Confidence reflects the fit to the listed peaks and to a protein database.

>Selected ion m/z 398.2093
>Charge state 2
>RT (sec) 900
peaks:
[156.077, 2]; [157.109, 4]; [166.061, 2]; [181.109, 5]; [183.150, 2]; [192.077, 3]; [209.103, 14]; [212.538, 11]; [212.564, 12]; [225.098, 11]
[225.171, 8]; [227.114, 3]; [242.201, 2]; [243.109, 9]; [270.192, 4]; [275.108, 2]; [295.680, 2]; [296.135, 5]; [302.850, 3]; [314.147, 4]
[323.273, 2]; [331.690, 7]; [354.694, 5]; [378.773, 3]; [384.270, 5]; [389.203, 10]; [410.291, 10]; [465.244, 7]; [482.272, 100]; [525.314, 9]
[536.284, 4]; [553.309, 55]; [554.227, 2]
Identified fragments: 243.11 y2 | 314.15 y3 | 270.19 b2 | 482.27 b4 | 553.31 b5 | 225.10 y2-18 | 296.14 y3-18 | 465.24 b4-17 | 536.28 b5-17 | 242.20 a2 | 525.31 a5 | 389.20 prec-18^2 | 181.11 AH-28 internal | 209.10 AH internal
Likeliest peptide: RLPDAHS [medium]
Measured neutral mass: 794.404 Da

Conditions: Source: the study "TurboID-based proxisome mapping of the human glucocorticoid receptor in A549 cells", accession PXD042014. Taxonomy: Homo sapiens. Protein digestion was performed with trypsin. Instrument: Q Exactive HF (fragmentation by HCD).